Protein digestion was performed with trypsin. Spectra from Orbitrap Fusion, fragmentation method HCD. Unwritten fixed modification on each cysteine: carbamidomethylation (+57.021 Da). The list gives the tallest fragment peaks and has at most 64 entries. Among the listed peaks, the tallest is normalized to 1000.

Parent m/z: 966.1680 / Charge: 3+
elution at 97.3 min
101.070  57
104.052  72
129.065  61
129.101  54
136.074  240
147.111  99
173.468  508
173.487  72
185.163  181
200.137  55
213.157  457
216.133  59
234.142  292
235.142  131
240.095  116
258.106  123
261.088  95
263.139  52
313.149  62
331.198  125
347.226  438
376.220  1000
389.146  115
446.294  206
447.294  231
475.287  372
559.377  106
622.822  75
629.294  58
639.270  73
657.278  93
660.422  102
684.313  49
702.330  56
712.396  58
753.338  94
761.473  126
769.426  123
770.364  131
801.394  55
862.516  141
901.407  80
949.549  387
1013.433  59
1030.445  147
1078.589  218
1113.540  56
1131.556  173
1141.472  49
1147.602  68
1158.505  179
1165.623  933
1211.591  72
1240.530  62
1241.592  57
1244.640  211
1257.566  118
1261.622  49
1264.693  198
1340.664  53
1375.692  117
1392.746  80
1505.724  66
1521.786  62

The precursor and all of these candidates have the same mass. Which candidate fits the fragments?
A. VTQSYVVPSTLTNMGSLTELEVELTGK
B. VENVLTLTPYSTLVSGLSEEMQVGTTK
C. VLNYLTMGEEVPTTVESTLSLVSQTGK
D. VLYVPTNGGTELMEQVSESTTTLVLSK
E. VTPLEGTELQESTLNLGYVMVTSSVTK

Candidate D.

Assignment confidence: 0.99
Fragment ions:
* 376.220 = b3
* 1165.623 = y11
* 213.157 = b2
* 347.226 = y3
* 949.549 = y9
* 475.287 = b4
* 234.142 = y2
* 136.074 = immonium Y
* 447.294 = a4
* 1078.589 = y10
* 1244.640 = b12
* 446.294 = y4
* 1264.693 = y12
* 185.163 = a2
* 1131.556 = b11
* 862.516 = y8
* 235.142 = internal-YV-CO
* 761.473 = y7
* 258.106 = internal-EQ
* 1375.692 = b13
* 240.095 = internal-EQ-H2O
* 389.146 = internal-MEQ
* 559.377 = y5
* 660.422 = y6
* 147.111 = y1
* 261.088 = internal-ME
* 1392.746 = y13
* 1211.591 = y23^2+
* 104.052 = immonium M
* 1147.602 = y11-H2O
* 313.149 = internal-PTN
* 1521.786 = y14
* 216.133 = y2-H2O
* 101.070 = immonium Q
* 1113.540 = b11-H2O
* 129.101 = y1-H2O
* 263.139 = internal-YV